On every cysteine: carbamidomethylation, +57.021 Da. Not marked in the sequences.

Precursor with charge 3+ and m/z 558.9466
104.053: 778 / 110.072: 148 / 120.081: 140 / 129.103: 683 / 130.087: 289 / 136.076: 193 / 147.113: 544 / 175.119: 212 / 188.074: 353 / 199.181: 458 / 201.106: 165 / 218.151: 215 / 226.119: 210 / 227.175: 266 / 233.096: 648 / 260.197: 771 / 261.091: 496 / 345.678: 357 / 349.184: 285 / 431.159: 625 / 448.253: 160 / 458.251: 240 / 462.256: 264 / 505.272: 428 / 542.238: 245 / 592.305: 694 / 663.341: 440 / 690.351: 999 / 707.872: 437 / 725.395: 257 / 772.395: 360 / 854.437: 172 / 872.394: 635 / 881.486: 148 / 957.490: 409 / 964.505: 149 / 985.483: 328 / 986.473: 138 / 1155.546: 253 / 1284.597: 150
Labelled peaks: 147.113 y1, 260.197 y2, 462.256 y4, 690.351 y6, 345.678 y6++, 707.872 y13++, 772.395 y14++, 261.091 b2, 872.394 b8, 985.483 b9, 129.103 y1-H2O, 130.087 y1-NH3, 592.305 y11-NH3++, 233.096 a2, 431.159 internal PMSD, 104.053 imm. M
Best hit: MEVDRSPGLPMSDLK (0.99)
Elemental formula: C70H119N19O24S2 | Precursor error: +3.8 ppm | Bond coverage: 7 of 14 | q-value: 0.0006 | Protein match: Myosin phosphatase Rho-interacting protein (MPRIP, Q6WCQ1) | Residues: 614-628 | Taxon: Homo sapiens | Measured neutral mass: 1673.818 Da | Residues whose order the peaks leave open: V3-G8, P10-M11, S12-D13

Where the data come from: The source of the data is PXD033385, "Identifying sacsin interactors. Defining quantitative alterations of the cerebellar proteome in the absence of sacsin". Species listed for the study: Homo sapiens and Mus musculus. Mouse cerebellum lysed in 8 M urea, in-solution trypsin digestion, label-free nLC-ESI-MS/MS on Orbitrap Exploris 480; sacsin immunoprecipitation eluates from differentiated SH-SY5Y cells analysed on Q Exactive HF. Sample details: strain: SH-SY5Y; material: SH-SY5Y cells differentiated into neurons; genotype: wild type; treatment: anti-sacsin immunoprecipitation; extract: sacsin immunoprecipitation eluate; method: Q Exactive HF. Digested with trypsin. Peptide fragmentation: HCD.